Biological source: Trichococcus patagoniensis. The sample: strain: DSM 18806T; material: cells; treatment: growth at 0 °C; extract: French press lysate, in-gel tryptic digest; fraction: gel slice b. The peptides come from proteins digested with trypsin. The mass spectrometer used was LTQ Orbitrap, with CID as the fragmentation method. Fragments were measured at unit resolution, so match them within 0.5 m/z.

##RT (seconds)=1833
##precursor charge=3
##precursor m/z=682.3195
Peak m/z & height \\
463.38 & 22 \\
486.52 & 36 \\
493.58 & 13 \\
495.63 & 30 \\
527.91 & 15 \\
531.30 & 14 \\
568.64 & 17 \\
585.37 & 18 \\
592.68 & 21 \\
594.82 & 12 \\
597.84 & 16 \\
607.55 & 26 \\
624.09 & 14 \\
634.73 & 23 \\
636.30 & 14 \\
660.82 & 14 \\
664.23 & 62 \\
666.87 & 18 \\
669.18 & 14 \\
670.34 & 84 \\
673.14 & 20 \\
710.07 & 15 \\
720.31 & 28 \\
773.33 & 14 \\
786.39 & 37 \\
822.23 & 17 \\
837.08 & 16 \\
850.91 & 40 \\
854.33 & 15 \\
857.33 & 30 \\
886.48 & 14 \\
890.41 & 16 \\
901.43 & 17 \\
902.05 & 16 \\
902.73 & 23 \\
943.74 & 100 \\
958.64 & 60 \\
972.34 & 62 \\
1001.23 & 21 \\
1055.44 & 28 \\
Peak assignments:
495.63 b9²⁺
594.82 b11²⁺
669.18 y5
786.39 y13²⁺
850.91 y14²⁺
857.33 y7
886.48 y15²⁺
943.74 y16²⁺
958.64 y8
972.34 y17²⁺
1055.44 y9
Top hit: TGDAEMHTM[+15.9949]PTSTVFYLK
Confidence: 65%
Alternative assignments: TGDAEM[+15.9949]HTMPTSTVFYLK, probability 35%
These differ only in where the modification sits.
Organism: Trichococcus patagoniensis